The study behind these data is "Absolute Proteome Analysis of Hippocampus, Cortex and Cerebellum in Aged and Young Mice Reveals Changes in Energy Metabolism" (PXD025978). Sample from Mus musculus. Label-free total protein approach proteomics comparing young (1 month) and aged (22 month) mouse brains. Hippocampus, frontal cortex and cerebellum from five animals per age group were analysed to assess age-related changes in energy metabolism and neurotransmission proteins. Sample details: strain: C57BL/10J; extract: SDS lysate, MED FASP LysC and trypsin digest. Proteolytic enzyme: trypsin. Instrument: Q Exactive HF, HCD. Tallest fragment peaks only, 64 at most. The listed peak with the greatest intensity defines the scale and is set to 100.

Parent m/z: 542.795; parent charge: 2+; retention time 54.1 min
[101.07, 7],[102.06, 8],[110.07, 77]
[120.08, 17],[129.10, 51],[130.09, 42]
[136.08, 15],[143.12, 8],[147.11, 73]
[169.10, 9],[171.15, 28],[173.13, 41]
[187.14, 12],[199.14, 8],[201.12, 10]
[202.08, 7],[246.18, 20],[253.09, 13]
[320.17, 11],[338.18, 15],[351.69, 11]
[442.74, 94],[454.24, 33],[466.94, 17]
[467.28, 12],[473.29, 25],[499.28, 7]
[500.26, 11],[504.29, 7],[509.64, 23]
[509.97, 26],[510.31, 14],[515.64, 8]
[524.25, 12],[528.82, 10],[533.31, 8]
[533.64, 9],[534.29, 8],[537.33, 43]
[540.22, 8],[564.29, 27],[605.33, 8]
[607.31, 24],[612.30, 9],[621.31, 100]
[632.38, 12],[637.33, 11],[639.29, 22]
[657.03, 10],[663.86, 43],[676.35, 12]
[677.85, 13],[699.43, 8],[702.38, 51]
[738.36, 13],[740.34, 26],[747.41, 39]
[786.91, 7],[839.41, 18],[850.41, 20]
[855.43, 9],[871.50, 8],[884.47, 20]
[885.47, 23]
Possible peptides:
* SLHDALCVVK - confident
Modified residues: none | Calculated monoisotopic mass: 1083.5747 Da | Cleavages seen: 9 of 9 | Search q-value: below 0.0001 | Neutral mass: 1083.575 Da
Peak labels: 442.74 is y8²⁺, 110.07 is immonium H, 147.11 is y1, 129.10 is y1-H2O, 130.09 is y1-NH3, 173.13 is a2, 747.41 is y7, 740.34 is b7, 246.18 is y2, 884.47 is y8, 839.41 is b8, 338.18 is b3, 524.25 is b5, 632.38 is y6, 637.33 is b6, 320.17 is b3-H2O, 201.12 is b2, 499.28 is y9²⁺